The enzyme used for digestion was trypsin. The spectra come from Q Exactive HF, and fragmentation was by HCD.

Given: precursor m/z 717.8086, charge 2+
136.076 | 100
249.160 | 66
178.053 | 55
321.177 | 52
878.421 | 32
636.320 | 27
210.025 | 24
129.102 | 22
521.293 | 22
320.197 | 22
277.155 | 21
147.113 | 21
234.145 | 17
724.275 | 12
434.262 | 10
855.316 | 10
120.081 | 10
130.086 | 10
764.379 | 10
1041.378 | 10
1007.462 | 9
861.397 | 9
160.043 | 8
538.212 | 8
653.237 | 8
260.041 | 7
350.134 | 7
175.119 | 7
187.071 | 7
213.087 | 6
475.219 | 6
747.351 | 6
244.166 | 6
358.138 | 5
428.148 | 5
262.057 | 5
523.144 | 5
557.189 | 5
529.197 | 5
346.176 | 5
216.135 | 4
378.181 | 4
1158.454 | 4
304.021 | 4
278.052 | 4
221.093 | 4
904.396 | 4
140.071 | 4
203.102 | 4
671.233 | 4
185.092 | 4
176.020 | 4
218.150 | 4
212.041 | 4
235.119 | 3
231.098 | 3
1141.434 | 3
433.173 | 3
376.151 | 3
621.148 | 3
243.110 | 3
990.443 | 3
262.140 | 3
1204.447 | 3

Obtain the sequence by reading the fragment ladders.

At charge 2+, a precursor m/z of 717.8086 gives a neutral mass of 1433.603 Da.

Here is the y series, read from the C-terminus and starting from water plus a proton (19.018):
y1 147.113: +128.095 = K
y2 234.145: +87.032 = S
y3 321.177: +87.032 = S
y4 434.262: +113.085 = L/I
y5 521.293: +87.031 = S
y6 636.320: +115.027 = D
y7 764.379: +128.059 = Q
y8 878.421: +114.042 = N
y9 1007.462: +129.041 = E
y10 1158.454: +150.992 = C(+47.98)
Step from the last y ion to MH+: 276.16 = a mass that would fit L/I + Y

The b ions, taken from the N-terminus, build up from a proton (1.007):
b2 277.155: +276.148 = a mass that would fit L/I + Y
b3 428.148: +150.993 = C(+47.98)
b4 557.189: +129.041 = E
b5 671.233: +114.044 = N

Putting the steps together: [276.148 Da]C[Trioxidation]ENQDSLSSK. This is not a full sequence. Each L may be isoleucine.

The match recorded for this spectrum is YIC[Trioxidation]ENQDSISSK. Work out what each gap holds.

276.148: YI, 276.147 by calculation
The whole peptide comes to 1433.598 Da, against 1433.603 measured.

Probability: 90%
Assignments:
129.102: y1-H2O+
130.086: y1-NH3+
136.076: immonium Y
147.113: y1+
216.135: y2-H2O+
234.145: y2+
243.110: int. NQ
249.160: a2+
277.155: b2+
321.177: y3+
358.138: int. NQD
428.148: b3+
434.262: y4+
521.293: y5+
523.144: int. C[Trioxidation]ENQ
529.197: a4+
557.189: b4+
636.320: y6+
671.233: b5+
747.351: y7-NH3+
764.379: y7+
861.397: y8-NH3+
878.421: y8+
990.443: y9-NH3+
1007.462: y9+
1141.434: y10-NH3+
1158.454: y10+